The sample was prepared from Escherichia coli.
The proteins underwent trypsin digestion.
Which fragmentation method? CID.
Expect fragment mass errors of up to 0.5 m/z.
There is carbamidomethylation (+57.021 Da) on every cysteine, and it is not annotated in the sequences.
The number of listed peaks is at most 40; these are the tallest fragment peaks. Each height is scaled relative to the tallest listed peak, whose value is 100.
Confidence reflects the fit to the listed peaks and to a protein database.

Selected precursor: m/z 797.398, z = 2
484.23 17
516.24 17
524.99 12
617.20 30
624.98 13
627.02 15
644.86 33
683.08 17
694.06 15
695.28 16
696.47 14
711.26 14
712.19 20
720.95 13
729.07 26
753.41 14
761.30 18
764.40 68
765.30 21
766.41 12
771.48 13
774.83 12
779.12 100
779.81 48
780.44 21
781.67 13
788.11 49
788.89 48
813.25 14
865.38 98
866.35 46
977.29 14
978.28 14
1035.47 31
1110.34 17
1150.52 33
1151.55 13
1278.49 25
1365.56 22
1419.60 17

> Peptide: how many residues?
It has 14 residues.

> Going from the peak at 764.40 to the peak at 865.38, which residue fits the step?
The gap is 100.98, which matches threonine (T), residue mass 101.05.

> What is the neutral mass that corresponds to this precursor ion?
It comes to 1592.781 Da, via (m/z − 1.00728) × 2.

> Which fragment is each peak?
y4 516.24, y5 617.20, y6 764.40, y7 865.38, y9 1035.47, y10 1150.52, y11 1278.49, y12 1365.56, b7 729.07, b9 977.29, b13 1419.60, b7-H2O 711.26, b7-NH3 712.19, b8-NH3 813.25, precursor-H2O²⁺ 788.11, y6 isotope 765.30, y7 isotope 866.35, y10 isotope 1151.55

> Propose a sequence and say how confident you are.
NNSQDGLTFTDLLR (confident, 99%)

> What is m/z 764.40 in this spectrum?
m/z 764.40 corresponds to y6, i.e. the last 6 residues (FTDLLR), charge 1+.

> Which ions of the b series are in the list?
b7, b9 and b13.